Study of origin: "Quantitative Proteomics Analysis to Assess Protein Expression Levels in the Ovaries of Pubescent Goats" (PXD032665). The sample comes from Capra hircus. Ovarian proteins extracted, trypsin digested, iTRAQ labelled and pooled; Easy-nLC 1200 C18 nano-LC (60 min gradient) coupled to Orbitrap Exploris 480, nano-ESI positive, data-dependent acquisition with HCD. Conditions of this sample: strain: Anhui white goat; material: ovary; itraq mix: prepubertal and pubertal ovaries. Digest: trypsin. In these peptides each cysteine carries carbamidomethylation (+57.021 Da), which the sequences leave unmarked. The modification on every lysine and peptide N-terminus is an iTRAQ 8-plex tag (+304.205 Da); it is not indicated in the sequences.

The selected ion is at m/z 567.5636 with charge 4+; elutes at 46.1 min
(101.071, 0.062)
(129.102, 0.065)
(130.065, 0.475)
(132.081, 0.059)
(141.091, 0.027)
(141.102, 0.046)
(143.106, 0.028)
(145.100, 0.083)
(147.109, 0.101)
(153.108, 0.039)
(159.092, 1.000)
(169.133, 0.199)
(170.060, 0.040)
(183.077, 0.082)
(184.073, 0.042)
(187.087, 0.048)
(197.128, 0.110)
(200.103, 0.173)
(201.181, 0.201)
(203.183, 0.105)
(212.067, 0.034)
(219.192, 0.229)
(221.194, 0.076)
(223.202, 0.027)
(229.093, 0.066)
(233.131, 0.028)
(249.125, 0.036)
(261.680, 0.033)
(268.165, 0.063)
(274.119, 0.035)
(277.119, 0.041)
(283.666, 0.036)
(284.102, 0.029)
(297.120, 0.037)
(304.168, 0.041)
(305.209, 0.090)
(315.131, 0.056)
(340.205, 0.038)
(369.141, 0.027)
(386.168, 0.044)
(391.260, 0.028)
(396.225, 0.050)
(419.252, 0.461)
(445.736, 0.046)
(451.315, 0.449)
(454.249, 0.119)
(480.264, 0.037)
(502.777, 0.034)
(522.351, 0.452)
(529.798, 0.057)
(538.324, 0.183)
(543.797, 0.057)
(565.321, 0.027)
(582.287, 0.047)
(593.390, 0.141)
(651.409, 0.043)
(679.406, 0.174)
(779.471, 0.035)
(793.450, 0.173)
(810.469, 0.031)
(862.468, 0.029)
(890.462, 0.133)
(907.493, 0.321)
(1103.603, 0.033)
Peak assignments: 451.315 is y1+ | 522.351 is y2+ | 261.680 is y2++ | 593.390 is y3+ | 779.471 is y4+ | 419.252 is b1+ | 679.406 is b3+ | 793.450 is b4+ | 907.493 is b5+ | 1103.603 is b7+ | 890.462 is b5-NH3+ | 391.260 is a1+ | 538.324 is a2+ | 651.409 is a3+ | 169.133 is int(PV-CO) | 197.128 is int(PV) | 200.103 is int(AQ) | 229.093 is int(NN) | 268.165 is int(PVA) | 315.131 is int(QAD) | 386.168 is int(AQAD) | 396.225 is int(PVAQ) | 582.287 is int(PVAQAD) | 101.071 is imm(Q) | 159.092 is imm(W) | 305.209 is whole tag
ID: NFINNPVAQADWAAK (very high)
Modifications: only the fixed ones
Elemental formula: C89[13C]14H159N27[15N]2O28
Precursor error: -2.9 ppm
Matched intensity: 64%
Backbone bonds with an ion: 9 of 14
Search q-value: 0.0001
Order taken from the database: F2-I3, P6-V7, A8-D11